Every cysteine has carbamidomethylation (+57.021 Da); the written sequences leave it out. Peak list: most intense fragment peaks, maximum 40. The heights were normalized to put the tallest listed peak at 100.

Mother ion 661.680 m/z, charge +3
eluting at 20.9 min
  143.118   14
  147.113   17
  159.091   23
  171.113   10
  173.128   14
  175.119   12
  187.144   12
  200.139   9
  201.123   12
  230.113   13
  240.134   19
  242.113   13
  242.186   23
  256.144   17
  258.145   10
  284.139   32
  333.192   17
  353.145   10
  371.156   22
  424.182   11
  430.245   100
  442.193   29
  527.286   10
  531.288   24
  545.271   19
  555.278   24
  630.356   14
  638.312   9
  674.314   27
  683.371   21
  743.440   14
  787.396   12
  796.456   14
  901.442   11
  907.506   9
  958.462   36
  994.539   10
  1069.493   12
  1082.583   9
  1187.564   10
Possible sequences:
1) LKPGSEAITQGNIEDPWK [99%]
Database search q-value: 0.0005 | Neutral mass: 1982.018 Da
Interpreted peaks:
  143.118   14 "?"
  147.113   17 "y1"
  159.091   23 "W immonium"
  171.113   10 "?"
  173.128   14 "?"
  175.119   12 "?"
  187.144   12 "?"
  200.139   9 "?"
  201.123   12 "?"
  230.113   13 "internal TQ"
  240.134   19 "?"
  242.113   13 "internal PGS"
  242.186   23 "b2"
  256.144   17 "internal PW-CO"
  258.145   10 "?"
  284.139   32 "internal PW"
  333.192   17 "y2"
  353.145   10 "?"
  371.156   22 "internal PGSE"
  424.182   11 "?"
  430.245   100 "y3"
  442.193   29 "internal PGSEA"
  527.286   10 "?"
  531.288   24 "?"
  545.271   19 "y4"
  555.278   24 "internal PGSEAI"
  630.356   14 "?"
  638.312   9 "?"
  674.314   27 "y5"
  683.371   21 "b7"
  743.440   14 "?"
  787.396   12 "y6"
  796.456   14 "b8"
  901.442   11 "y7"
  907.506   9 "?"
  958.462   36 "y8"
  994.539   10 "?"
  1069.493   12 "y9-NH3"
  1082.583   9 "b11"
  1187.564   10 "y10"

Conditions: Proteins were cut into peptides with trypsin. Mass spectrometer Q Exactive, fragmentation HCD.